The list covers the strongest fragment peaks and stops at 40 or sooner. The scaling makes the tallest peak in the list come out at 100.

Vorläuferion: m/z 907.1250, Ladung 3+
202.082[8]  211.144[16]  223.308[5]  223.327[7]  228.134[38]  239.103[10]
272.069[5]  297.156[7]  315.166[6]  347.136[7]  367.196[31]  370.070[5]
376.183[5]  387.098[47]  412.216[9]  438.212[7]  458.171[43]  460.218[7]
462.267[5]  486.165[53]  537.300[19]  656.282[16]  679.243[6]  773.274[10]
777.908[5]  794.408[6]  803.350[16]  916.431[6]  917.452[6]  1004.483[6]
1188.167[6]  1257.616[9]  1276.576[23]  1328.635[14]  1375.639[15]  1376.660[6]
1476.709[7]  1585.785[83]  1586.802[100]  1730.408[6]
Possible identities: no peptide assigned
Observed mass: 2718.353 Da

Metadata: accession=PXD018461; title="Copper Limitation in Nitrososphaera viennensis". This sample is of Nitrososphaera viennensis EN76 origin. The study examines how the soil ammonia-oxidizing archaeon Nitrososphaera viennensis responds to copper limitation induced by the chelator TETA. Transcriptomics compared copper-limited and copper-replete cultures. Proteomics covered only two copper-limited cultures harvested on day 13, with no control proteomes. Sample conditions: strain: EN76; material: cells; treatment: copper limitation (TETA chelator); time: 13 days; extract: TRIzol protein extract. The protease here was trypsin. MS used: Q Exactive Plus. The software merged each recognised isotope cluster into one peak at charge 1.